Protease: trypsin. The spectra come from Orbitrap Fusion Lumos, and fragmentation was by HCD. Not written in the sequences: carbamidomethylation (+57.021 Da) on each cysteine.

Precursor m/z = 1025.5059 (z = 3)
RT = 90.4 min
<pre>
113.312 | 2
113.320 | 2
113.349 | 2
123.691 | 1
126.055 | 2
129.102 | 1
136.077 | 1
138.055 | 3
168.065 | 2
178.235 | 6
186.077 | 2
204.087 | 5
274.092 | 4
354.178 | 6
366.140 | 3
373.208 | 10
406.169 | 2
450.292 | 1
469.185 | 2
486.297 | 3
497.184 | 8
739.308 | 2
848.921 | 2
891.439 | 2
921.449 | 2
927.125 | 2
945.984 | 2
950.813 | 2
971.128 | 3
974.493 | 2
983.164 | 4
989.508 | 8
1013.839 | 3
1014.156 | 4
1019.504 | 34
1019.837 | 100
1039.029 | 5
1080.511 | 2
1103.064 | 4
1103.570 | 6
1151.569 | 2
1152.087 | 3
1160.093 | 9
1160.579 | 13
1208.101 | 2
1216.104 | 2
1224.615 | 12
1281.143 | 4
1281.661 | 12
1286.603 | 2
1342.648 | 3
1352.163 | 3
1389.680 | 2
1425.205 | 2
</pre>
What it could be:
- QPAGCLENQVSAFLEEICREKEIPEK 0.90
Chemical formula: C131H212N36O45S2
Monoisotopic mass: 3073.4849 Da
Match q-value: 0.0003
Observed mass: 3073.496 Da
Order taken from the database: Q1-P2, A12-E22, P24-K26
Ions assigned:
<pre>
113.312 | 2 (?)
113.320 | 2 (?)
113.349 | 2 (?)
123.691 | 1 (?)
126.055 | 2 (?)
129.102 | 1 (y1-H2O)
136.077 | 1 (?)
138.055 | 3 (?)
168.065 | 2 (?)
178.235 | 6 (?)
186.077 | 2 (?)
204.087 | 5 (?)
274.092 | 4 (?)
354.178 | 6 (b4)
366.140 | 3 (?)
373.208 | 10 (y3)
406.169 | 2 (?)
450.292 | 1 (?)
469.185 | 2 (?)
486.297 | 3 (y4)
497.184 | 8 (b5-NH3)
739.308 | 2 (b7-NH3)
848.921 | 2 (?)
891.439 | 2 (?)
921.449 | 2 (?)
927.125 | 2 (?)
945.984 | 2 (y15^2)
950.813 | 2 (?)
971.128 | 3 (?)
974.493 | 2 (?)
983.164 | 4 (?)
989.508 | 8 (y16^2)
1013.839 | 3 (?)
1014.156 | 4 (?)
1019.504 | 34 (prec-H2O^3)
1019.837 | 100 (prec-NH3^3)
1039.029 | 5 (y17^2)
1080.511 | 2 (?)
1103.064 | 4 (y18^2)
1103.570 | 6 (y18^2 isotope)
1151.569 | 2 (y19-NH3^2)
1152.087 | 3 (?)
1160.093 | 9 (y19^2)
1160.579 | 13 (?)
1208.101 | 2 (?)
1216.104 | 2 (y20-NH3^2)
1224.615 | 12 (y20^2)
1281.143 | 4 (y21^2)
1281.661 | 12 (?)
1286.603 | 2 (b22-NH3^2)
1342.648 | 3 (b23-H2O^2)
1352.163 | 3 (y22-H2O^2)
1389.680 | 2 (y23^2)
1425.205 | 2 (y24^2)
</pre>